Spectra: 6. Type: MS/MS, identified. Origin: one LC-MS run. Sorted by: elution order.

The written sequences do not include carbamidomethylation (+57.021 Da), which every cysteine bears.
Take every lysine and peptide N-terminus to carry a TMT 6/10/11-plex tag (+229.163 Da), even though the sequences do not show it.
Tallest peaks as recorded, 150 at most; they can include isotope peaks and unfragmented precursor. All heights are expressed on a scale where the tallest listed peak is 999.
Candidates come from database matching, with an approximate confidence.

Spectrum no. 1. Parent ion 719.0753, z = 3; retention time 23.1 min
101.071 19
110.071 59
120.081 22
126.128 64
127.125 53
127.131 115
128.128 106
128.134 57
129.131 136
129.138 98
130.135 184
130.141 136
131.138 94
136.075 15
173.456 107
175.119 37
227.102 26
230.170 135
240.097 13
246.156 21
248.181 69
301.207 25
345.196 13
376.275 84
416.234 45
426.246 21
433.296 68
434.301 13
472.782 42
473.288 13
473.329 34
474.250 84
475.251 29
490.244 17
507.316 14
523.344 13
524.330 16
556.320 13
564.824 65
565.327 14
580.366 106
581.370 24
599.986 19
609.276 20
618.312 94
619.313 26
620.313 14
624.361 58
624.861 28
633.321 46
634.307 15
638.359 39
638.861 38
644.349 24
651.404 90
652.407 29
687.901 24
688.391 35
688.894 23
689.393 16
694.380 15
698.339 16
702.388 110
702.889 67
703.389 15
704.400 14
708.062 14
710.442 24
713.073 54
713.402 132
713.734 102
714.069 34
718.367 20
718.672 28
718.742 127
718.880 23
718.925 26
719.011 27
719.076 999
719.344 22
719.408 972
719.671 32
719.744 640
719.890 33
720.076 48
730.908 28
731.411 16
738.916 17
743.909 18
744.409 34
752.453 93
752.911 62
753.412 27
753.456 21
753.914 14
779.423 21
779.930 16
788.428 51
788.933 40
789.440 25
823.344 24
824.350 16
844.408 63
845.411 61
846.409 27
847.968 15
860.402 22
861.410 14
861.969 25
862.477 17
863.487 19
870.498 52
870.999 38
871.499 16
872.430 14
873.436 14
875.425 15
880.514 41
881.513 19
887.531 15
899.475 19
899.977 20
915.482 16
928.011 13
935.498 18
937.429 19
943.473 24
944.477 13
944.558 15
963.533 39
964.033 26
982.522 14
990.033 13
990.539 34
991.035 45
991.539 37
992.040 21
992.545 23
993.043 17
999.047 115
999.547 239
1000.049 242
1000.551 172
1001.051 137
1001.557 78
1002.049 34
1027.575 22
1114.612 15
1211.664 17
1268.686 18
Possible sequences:
* ADKNGPSFQTAFGK (near certain, 99%)
Modified residues: only the fixed ones | Cleavages seen: 12 of 13 | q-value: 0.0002
Peaks accounted for: y_1 376.275 | y_2 433.296 | y_3 580.366 | y_4 651.404 | y_5 752.453 | y_6 880.514 | y_7 1027.575 | y_8 1114.612 | y_9 1211.664 | y_10 1268.686 | y_12 2+ 870.498 | y_13 2+ 928.011 | b_1 301.207 | b_2 416.234 | b_4 887.531 | b_5 944.558 | b_5 2+ 472.782 | b_7 2+ 564.824 | b_8 2+ 638.359 | b_9 2+ 702.388 | b_10 2+ 752.911 | b_11 2+ 788.428 | b_12 2+ 861.969 | y_6-NH3 863.487 | b_10-H2O 2+ 743.909 | b_11-H2O 2+ 779.423 | precursor-H2O 3+ 713.073 | precursor-NH3 3+ 713.402 | precursor 3+ 719.076 | Q immonium 101.071 | F immonium 120.081 | whole tag 230.170 | reporter 126.128 | reporter 127.125 | reporter 127.131 | reporter 128.128 | reporter 128.134 | reporter 129.131 | reporter 129.138 | reporter 130.135 | reporter 130.141 | reporter 131.138 | y_2 isotope 434.301 | b_5 2+ isotope 473.288 | b_7 2+ isotope 565.327 | y_3 isotope 581.370 | b_8 2+ isotope 638.861 | y_4 isotope 652.407 | b_9 2+ isotope 702.889 | b_9 2+ 2nd isotope 703.389 | precursor-NH3 3+ isotope 713.734 | precursor-NH3 3+ 2nd isotope 714.069 | precursor 3+ isotope 719.408 | precursor 3+ 2nd isotope 719.744 | precursor 3+ 3rd isotope 720.076 | b_10 2+ isotope 753.412 | y_5 isotope 753.456 | b_10 2+ 2nd isotope 753.914 | b_11-H2O 2+ isotope 779.930 | b_11 2+ isotope 788.933 | b_11 2+ 2nd isotope 789.440 | b_12 2+ isotope 862.477 | y_12 2+ isotope 870.999 | y_12 2+ 2nd isotope 871.499 | y_6 isotope 881.513
Another precursor seems to contribute: AM[Oxidation]ADPEVQQIMSDPAM[Oxidation]R (3+), giving y_1 175.119 | y_4 490.244 | b_4 634.307 | y_7 823.344 | b_6 860.402

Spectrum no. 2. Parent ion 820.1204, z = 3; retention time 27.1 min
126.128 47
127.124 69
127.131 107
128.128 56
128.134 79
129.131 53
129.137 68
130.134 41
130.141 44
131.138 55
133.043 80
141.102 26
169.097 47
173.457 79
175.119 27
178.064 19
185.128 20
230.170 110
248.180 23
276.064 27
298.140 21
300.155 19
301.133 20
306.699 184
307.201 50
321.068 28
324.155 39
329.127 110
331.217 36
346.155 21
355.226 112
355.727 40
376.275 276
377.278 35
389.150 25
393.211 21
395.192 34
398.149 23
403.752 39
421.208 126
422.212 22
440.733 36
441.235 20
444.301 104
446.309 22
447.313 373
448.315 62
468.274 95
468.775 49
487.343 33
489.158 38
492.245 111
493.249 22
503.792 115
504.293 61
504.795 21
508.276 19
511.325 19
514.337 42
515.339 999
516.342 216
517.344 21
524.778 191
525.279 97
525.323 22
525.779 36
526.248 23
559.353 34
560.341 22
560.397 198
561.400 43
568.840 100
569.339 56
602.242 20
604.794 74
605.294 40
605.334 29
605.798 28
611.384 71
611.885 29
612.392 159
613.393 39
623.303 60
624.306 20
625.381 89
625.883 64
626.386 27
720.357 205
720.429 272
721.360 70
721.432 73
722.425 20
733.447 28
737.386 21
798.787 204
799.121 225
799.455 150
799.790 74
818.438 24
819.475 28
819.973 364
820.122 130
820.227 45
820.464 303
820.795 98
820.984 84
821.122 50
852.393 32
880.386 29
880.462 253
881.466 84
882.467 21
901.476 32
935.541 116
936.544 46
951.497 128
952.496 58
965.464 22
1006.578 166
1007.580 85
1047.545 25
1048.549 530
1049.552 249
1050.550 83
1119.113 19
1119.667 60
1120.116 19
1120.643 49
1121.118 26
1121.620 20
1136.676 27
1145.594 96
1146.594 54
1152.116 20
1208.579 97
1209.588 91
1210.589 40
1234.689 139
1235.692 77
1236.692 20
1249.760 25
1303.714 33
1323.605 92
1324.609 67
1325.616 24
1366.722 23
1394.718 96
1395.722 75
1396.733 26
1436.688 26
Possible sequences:
* ELKGYSIPFM[Oxidation]GSDVSVVR (very likely, 90%)
Modified residues: oxidation on M10 | Cleavages seen: 7 of 17 | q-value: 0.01
Peaks accounted for: y_1 175.119 | y_5 559.353 | y_8 818.438 | y_9 965.464 | b_5 2+ 525.323 | b_6 1136.676 | b_6 2+ 568.840 | b_7 1249.760 | b_7 2+ 625.381 | y_9-CH4SO 901.476 | y_10-CH4SO 1048.549 | y_11-CH4SO 1145.594 | a_1 331.217 | a_2 444.301 | precursor-CH4SO 3+ 798.787 | precursor 3+ 820.122 | whole tag 230.170 | reporter 126.128 | reporter 127.124 | reporter 127.131 | reporter 128.128 | reporter 128.134 | reporter 129.131 | reporter 129.137 | reporter 130.134 | reporter 130.141 | reporter 131.138 | b_6 2+ isotope 569.339 | b_7 2+ isotope 625.883 | b_7 2+ 2nd isotope 626.386 | precursor-CH4SO 3+ isotope 799.121 | precursor-CH4SO 3+ 2nd isotope 799.455 | precursor-CH4SO 3+ 3rd isotope 799.790 | y_10-CH4SO isotope 1049.552 | y_10-CH4SO 2nd isotope 1050.550 | y_11-CH4SO isotope 1146.594

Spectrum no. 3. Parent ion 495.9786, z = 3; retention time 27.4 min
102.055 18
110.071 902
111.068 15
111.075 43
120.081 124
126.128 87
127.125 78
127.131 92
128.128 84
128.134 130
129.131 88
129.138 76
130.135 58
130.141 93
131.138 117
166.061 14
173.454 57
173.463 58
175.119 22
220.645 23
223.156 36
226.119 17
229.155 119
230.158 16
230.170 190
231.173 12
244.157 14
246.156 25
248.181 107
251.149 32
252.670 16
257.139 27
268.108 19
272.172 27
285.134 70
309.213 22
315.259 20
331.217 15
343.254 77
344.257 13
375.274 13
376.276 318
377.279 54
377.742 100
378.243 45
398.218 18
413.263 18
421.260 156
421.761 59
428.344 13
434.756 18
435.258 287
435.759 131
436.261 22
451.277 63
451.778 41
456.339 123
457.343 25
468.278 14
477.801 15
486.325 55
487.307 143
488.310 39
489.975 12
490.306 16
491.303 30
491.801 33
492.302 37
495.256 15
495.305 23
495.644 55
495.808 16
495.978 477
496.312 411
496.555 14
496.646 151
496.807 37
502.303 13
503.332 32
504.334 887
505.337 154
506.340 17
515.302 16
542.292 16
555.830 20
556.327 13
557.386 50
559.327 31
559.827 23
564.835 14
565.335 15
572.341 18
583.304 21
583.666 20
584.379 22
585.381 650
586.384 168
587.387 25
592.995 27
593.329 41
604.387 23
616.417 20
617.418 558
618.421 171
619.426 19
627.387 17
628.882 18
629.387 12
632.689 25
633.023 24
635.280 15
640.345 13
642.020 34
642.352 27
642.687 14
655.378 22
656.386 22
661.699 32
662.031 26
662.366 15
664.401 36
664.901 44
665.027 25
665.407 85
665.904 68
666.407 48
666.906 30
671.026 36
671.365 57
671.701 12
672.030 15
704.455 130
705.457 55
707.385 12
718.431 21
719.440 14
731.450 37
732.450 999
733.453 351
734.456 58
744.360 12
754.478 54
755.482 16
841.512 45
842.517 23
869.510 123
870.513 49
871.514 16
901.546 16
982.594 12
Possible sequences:
* LLEFHIQK (near certain, 99%)
Modified residues: only the fixed ones | Cleavages seen: 7 of 7 | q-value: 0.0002
Peaks accounted for: y_1 376.276 | y_2 504.334 | y_2 2+ 252.670 | y_3 617.418 | y_3 2+ 309.213 | y_4 754.478 | y_4 2+ 377.742 | y_5 901.546 | y_5 2+ 451.277 | y_7 2+ 572.341 | b_1 343.254 | b_2 456.339 | b_3 585.381 | b_4 732.450 | b_5 869.510 | b_5 2+ 435.258 | b_6 982.594 | b_6 2+ 491.801 | b_7 2+ 555.830 | y_2-H2O 486.325 | y_2-NH3 487.307 | y_2-NH3 2+ 244.157 | a_1 315.259 | a_2 428.344 | a_3 557.386 | a_4 704.455 | a_5 841.512 | precursor-H2O 3+ 489.975 | precursor-NH3 3+ 490.306 | precursor 3+ 495.978 | internal-HI-CO 223.156 | internal-HI 251.149 | internal-FH-CO 257.139 | internal-FH 285.134 | internal-FHI 398.218 | E immonium 102.055 | H immonium 110.071 | F immonium 120.081 | whole tag 230.170 | reporter 126.128 | reporter 127.125 | reporter 127.131 | reporter 128.128 | reporter 128.134 | reporter 129.131 | reporter 129.138 | reporter 130.135 | reporter 130.141 | reporter 131.138 | H immonium isotope 111.075 | whole tag isotope 231.173 | b_1 isotope 344.257 | y_1 isotope 377.279 | y_4 2+ isotope 378.243 | b_5 2+ isotope 435.759 | b_5 2+ 2nd isotope 436.261 | y_5 2+ isotope 451.778 | b_2 isotope 457.343 | y_2-NH3 isotope 488.310 | b_6 2+ isotope 492.302 | precursor 3+ isotope 496.312 | precursor 3+ 2nd isotope 496.646 | y_2 isotope 505.337 | y_2 2nd isotope 506.340 | b_7 2+ isotope 556.327 | b_3 isotope 586.384 | b_3 2nd isotope 587.387 | y_3 isotope 618.421 | y_3 2nd isotope 619.426 | a_4 isotope 705.457 | b_4 isotope 733.453 | b_4 2nd isotope 734.456 | y_4 isotope 755.482 | a_5 isotope 842.517 | b_5 isotope 870.513 | b_5 2nd isotope 871.514

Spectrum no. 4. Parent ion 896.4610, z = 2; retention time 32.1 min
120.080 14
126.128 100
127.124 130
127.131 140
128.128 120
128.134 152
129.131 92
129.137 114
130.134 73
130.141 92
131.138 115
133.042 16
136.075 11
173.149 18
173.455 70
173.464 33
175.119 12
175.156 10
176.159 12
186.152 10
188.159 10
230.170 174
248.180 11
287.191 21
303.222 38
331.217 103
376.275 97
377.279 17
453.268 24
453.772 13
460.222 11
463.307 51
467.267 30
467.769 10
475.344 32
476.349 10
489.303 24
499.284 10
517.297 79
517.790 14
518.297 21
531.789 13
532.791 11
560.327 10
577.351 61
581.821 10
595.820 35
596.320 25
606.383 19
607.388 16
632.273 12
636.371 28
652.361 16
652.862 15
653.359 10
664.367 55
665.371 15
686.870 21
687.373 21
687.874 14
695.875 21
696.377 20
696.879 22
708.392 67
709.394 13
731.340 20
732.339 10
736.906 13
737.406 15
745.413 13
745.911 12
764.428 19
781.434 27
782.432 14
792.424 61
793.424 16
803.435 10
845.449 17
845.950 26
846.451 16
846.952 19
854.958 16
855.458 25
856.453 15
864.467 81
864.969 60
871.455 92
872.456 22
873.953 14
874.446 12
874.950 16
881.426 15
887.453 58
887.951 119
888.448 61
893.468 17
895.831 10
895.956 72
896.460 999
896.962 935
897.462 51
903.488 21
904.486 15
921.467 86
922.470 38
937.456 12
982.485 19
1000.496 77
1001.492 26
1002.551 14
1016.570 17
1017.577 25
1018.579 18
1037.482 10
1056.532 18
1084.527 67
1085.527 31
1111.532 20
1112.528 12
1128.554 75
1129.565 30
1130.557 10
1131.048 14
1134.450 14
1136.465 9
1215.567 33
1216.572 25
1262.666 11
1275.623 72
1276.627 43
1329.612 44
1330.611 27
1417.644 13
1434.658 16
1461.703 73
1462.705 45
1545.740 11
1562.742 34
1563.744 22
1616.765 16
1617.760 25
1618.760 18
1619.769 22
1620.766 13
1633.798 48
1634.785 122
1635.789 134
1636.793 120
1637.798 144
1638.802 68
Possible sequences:
* TWFQEYMNSK (near certain, 99%)
Modified residues: only the fixed ones | Cleavages seen: 9 of 9 | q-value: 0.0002
Peaks accounted for: y_1 376.275 | y_2 463.307 | y_3 577.351 | y_4 708.392 | y_5 871.455 | y_6 1000.496 | y_7 1128.554 | y_8 1275.623 | y_9 1461.703 | b_1 331.217 | b_2 517.297 | b_3 664.367 | b_4 792.424 | b_5 921.467 | b_6 1084.527 | b_7 1215.567 | b_8 1329.612 | y_3-NH3 560.327 | y_6-H2O 982.485 | y_7-NH3 1111.532 | b_2-H2O 499.284 | a_1 303.222 | a_2 489.303 | a_3 636.371 | a_4 764.428 | a_5 893.468 | a_6 1056.532 | precursor-H2O 2+ 887.453 | precursor-NH3 2+ 887.951 | precursor 2+ 896.460 | F immonium 120.080 | Y immonium 136.075 | whole tag 230.170 | reporter 126.128 | reporter 127.124 | reporter 127.131 | reporter 128.128 | reporter 128.134 | reporter 129.131 | reporter 129.137 | reporter 130.134 | reporter 130.141 | reporter 131.138 | y_1 isotope 377.279 | b_2 isotope 518.297 | b_3 isotope 665.371 | y_4 isotope 709.394 | b_4 isotope 793.424 | y_5 isotope 872.456 | precursor-NH3 2+ isotope 888.448 | precursor 2+ isotope 896.962 | precursor 2+ 2nd isotope 897.462 | b_5 isotope 922.470 | y_6 isotope 1001.492 | b_6 isotope 1085.527 | y_7-NH3 isotope 1112.528 | y_7 isotope 1129.565 | b_7 isotope 1216.572 | y_8 isotope 1276.627 | b_8 isotope 1330.611 | y_9 isotope 1462.705

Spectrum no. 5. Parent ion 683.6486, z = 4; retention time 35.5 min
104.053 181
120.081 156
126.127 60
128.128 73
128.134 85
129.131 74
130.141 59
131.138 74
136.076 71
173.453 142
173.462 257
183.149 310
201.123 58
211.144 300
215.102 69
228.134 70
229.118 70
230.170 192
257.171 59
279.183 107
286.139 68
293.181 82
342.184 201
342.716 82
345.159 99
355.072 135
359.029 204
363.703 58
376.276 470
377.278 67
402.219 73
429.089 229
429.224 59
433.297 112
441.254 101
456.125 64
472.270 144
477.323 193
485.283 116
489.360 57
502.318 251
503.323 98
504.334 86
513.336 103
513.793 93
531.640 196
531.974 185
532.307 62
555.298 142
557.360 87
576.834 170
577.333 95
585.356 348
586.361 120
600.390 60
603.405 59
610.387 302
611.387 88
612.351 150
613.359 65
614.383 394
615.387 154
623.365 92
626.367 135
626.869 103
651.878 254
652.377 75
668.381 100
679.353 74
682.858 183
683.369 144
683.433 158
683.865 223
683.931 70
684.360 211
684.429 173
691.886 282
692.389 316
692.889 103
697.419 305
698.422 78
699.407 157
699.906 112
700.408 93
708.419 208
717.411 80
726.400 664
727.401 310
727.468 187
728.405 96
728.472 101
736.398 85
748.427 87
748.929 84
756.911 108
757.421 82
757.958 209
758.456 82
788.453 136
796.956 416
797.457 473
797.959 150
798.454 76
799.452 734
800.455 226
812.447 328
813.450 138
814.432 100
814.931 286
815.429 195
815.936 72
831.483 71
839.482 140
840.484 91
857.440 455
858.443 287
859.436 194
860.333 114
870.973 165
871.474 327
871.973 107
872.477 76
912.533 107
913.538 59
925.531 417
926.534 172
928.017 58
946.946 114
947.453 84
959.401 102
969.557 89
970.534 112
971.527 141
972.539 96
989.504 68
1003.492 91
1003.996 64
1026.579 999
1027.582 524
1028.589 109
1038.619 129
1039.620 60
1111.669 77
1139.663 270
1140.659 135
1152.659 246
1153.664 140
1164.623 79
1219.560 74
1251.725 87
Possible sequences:
* QNIVDLGGLPIMVNILDSPHK (near certain, 99%)
Modified residues: only the fixed ones | Cleavages seen: 18 of 20 | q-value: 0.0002
Peaks accounted for: y_1 376.276 | y_2 513.336 | y_2 2+ 257.171 | y_3 610.387 | y_4 697.419 | y_5 812.447 | y_6 925.531 | y_7 1038.619 | y_8 1152.659 | y_8 2+ 576.834 | y_9 1251.725 | y_9 2+ 626.367 | y_10 2+ 691.886 | y_11 2+ 748.427 | y_12 2+ 796.956 | y_12 3+ 531.640 | b_2 472.270 | b_3 585.356 | b_5 799.452 | b_6 912.533 | b_7 969.557 | b_8 1026.579 | b_9 1139.663 | a_3 557.360 | a_9 1111.669 | internal-LGG 228.134 | internal-DLG 286.139 | internal-PIM 342.184 | internal-MVN 345.159 | internal-PIMV 441.254 | internal-PIMVN 555.298 | internal-PIMVNI 668.381 | M immonium 104.053 | whole tag 230.170 | reporter 126.127 | reporter 128.128 | reporter 128.134 | reporter 129.131 | reporter 130.141 | reporter 131.138 | y_1 isotope 377.278 | y_12 3+ isotope 531.974 | y_12 3+ 2nd isotope 532.307 | y_8 2+ isotope 577.333 | b_3 isotope 586.361 | y_3 isotope 611.387 | y_9 2+ isotope 626.869 | y_10 2+ isotope 692.389 | y_10 2+ 2nd isotope 692.889 | y_4 isotope 698.422 | y_11 2+ isotope 748.929 | y_12 2+ isotope 797.457 | y_12 2+ 2nd isotope 797.959 | y_12 2+ 3rd isotope 798.454 | b_5 isotope 800.455 | y_5 isotope 813.450 | b_6 isotope 913.538 | y_6 isotope 926.534 | b_8 isotope 1027.582 | b_8 2nd isotope 1028.589 | y_7 isotope 1039.620 | b_9 isotope 1140.659 | y_8 isotope 1153.664

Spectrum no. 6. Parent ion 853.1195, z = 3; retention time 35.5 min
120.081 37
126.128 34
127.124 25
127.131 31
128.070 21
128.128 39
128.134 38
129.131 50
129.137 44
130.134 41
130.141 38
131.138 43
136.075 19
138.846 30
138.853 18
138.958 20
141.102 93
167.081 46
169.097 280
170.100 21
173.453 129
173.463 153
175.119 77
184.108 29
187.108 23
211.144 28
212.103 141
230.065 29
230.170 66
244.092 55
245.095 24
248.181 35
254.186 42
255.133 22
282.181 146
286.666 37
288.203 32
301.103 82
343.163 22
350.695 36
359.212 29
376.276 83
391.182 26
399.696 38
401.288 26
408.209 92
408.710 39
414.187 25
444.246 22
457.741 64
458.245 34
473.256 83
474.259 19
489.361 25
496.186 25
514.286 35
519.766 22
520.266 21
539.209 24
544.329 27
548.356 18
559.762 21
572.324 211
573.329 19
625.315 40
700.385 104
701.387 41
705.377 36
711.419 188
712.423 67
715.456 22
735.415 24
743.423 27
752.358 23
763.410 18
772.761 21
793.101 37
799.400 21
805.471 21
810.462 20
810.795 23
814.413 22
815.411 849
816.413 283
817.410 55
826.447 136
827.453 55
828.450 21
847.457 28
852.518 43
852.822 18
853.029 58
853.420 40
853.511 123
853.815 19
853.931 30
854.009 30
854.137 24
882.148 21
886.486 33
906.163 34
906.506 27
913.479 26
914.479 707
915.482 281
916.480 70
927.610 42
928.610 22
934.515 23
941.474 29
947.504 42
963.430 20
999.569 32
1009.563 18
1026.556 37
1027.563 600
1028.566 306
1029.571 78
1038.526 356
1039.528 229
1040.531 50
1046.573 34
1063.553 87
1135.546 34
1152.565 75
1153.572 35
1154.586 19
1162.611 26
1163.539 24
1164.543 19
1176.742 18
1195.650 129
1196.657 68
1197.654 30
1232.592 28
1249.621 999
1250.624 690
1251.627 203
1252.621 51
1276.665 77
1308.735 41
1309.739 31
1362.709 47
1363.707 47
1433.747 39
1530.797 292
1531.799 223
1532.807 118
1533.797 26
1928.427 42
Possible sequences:
* ENVQDVLPALPNPDDYFLLR (near certain, 99%)
Modified residues: only the fixed ones | Cleavages seen: 19 of 19 | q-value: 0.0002
Peaks accounted for: y_1 175.119 | y_2 288.203 | y_3 401.288 | y_4 548.356 | y_5 711.419 | y_6 826.447 | y_7 941.474 | y_8 1038.526 | y_8 2+ 519.766 | y_9 1152.565 | y_10 1249.621 | y_10 2+ 625.315 | y_11 1362.709 | y_12 1433.747 | y_13 1530.797 | b_1 359.212 | b_2 473.256 | b_3 572.324 | b_4 700.385 | b_5 815.411 | b_6 914.479 | b_7 1027.563 | b_9 1195.650 | b_10 1308.735 | y_9-NH3 1135.546 | y_10-NH3 1232.592 | a_3 544.329 | a_6 886.486 | a_7 999.569 | internal-PA-CO 141.102 | internal-PA 169.097 | internal-PN-CO 184.108 | internal-LP 211.144 | internal-PN 212.103 | internal-QD 244.092 | internal-LPA 282.181 | internal-VQD 343.163 | internal-PNPDD 539.209 | F immonium 120.081 | Y immonium 136.075 | whole tag 230.170 | reporter 126.128 | reporter 127.124 | reporter 127.131 | reporter 128.128 | reporter 128.134 | reporter 129.131 | reporter 129.137 | reporter 130.134 | reporter 130.141 | reporter 131.138 | internal-PA isotope 170.100 | b_2 isotope 474.259 | y_8 2+ isotope 520.266 | b_3 isotope 573.329 | b_4 isotope 701.387 | y_5 isotope 712.423 | b_5 isotope 816.413 | b_5 2nd isotope 817.410 | y_6 isotope 827.453 | y_6 2nd isotope 828.450 | b_6 isotope 915.482 | b_6 2nd isotope 916.480 | b_7 isotope 1028.566 | b_7 2nd isotope 1029.571 | y_8 isotope 1039.528 | y_8 2nd isotope 1040.531 | y_9 isotope 1153.572 | b_9 isotope 1196.657 | b_9 2nd isotope 1197.654 | y_10 isotope 1250.624 | y_10 2nd isotope 1251.627 | y_10 3rd isotope 1252.621 | b_10 isotope 1309.739 | y_11 isotope 1363.707 | y_13 isotope 1531.799 | y_13 2nd isotope 1532.807 | y_13 3rd isotope 1533.797

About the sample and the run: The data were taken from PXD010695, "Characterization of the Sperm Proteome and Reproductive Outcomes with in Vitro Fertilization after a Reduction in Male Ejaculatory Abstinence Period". Source organism: Homo sapiens. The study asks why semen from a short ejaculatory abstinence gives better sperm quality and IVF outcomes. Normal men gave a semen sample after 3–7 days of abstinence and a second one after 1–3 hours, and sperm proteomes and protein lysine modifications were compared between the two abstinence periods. Experimental condition: material: sperm from semen; clinical group: normal. Proteolysis: trypsin. Mass spectrometer Orbitrap Fusion, fragmentation HCD.